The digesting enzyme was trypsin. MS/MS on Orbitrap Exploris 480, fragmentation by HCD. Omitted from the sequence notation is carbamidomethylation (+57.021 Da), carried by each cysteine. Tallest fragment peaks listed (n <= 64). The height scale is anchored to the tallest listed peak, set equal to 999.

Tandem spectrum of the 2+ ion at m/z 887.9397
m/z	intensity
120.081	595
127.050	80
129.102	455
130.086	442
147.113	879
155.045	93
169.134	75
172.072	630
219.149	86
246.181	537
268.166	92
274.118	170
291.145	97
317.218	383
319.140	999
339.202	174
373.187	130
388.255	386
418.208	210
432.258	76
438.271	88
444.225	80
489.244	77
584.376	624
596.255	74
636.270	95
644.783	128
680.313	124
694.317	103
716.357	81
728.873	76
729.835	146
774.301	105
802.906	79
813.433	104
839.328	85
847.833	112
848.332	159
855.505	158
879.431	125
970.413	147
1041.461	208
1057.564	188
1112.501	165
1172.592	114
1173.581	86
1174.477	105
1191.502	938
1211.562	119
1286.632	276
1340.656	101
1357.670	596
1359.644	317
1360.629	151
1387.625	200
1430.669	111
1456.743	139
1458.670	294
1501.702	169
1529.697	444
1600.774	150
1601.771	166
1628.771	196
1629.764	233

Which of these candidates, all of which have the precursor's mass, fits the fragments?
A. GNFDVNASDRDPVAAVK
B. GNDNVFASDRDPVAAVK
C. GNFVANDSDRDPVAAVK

Choice C (GNFVANDSDRDPVAAVK). Matched ions (b and y): 20 for A, 17 for B and 25 for C.

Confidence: 99%
Fragment matches: 120.08 is imm(F), 129.10 is y1-H2O, 130.09 is y1-NH3, 147.11 is y1, 155.05 is b2-NH3, 172.07 is b2, 246.18 is y2, 268.17 is int. PVA, 291.15 is a3, 317.22 is y3, 319.14 is b3, 339.20 is int. PVAA, 388.26 is y4, 418.21 is b4, 438.27 is int. PVAAV, 489.24 is b5, 584.38 is y6, 596.26 is b11²⁺, 636.27 is b12-NH3²⁺, 644.78 is b12²⁺, 694.32 is b13²⁺, 728.87 is y14²⁺, 729.84 is b14²⁺, 855.51 is y8, 879.43 is precursor-NH3²⁺, 1057.56 is y10, 1172.59 is y11, 1174.48 is b11-NH3, 1191.50 is b11, 1286.63 is y12, 1357.67 is y13, 1387.63 is b13, 1430.67 is a14, 1456.74 is y14, 1458.67 is b14, 1501.70 is a15, 1529.70 is b15, 1600.77 is a16, 1601.77 is a16 iso1, 1628.77 is b16, 1629.76 is b16 iso1